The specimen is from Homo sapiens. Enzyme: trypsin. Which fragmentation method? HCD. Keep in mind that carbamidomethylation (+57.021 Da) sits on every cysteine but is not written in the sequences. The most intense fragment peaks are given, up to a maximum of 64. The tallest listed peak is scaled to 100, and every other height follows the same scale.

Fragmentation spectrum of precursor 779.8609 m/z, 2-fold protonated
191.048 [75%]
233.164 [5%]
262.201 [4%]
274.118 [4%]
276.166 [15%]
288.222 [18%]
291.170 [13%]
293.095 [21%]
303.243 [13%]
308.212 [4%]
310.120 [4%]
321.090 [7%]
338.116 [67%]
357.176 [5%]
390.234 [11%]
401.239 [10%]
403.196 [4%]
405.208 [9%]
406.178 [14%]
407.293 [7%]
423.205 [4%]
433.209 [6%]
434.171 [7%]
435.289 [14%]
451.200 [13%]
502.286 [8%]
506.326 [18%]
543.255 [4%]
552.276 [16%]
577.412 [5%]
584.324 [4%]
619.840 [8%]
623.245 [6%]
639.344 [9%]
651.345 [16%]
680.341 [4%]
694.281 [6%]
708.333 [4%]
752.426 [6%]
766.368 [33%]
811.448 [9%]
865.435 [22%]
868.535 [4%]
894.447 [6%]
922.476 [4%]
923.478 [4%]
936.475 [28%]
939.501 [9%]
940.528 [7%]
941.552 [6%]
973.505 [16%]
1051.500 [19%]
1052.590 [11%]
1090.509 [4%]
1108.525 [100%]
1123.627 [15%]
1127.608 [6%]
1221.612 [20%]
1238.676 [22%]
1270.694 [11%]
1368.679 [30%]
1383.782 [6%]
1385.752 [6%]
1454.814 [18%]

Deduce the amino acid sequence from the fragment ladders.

In neutral form, the 2+ precursor at m/z 779.8609 has a mass of 1557.707 Da.

y series | from C-terminus | start H2O + H+ (19.018):
y2 276.166: +257.148 = a gap consistent with E + K, or R + T
y3 405.208: +129.042 = E
y4 552.276: +147.068 = F
y5 651.345: +99.069 = V
y6 766.368: +115.023 = D
y7 865.435: +99.067 = V
y8 936.475: +71.040 = A
y9 1051.500: +115.025 = D
y10 1108.525: +57.025 = G
y11 1221.612: +113.087 = L/I
y12 1368.679: +147.067 = F
Final y -> MH+: 190.04 = M(+15.99) with the terminal +43.01

b series, reading in from the N-terminus, initial value a proton (1.007):
b1 191.048: +190.041 = M(+15.99) with the terminal +43.01
b2 338.116: +147.068 = F
b3 451.200: +113.084 = L/I
b5 623.245: +172.045 = a gap consistent with D + G
b6 694.281: +71.036 = A

Combined: [Carbamyl]-M[Oxidation]FLGDAVDVFE[gap 257.148]. These steps give only the mass of each gap. L = Leu or Ile.

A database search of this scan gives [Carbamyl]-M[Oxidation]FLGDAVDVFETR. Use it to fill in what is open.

- TR: calculated 257.149, observed 257.148
Calculated mass 1557.713 Da; observed 1557.707 Da.

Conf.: 0.99
Peak assignments: [(1108.53, "y10"), (191.05, "b1"), (338.12, "b2"), (766.37, "y6"), (1368.68, "y12"), (936.48, "y8"), (865.44, "y7"), (1221.61, "y11"), (1051.50, "y9"), (651.35, "y5"), (552.28, "y4"), (276.17, "y2"), (451.20, "b3"), (405.21, "y3"), (623.25, "b5"), (433.21, "int. FLGD"), (694.28, "b6"), (357.18, "int. LGDA"), (310.12, "a2"), (1090.51, "y10-H2O"), (423.21, "a3"), (274.12, "b2-CH4SO")]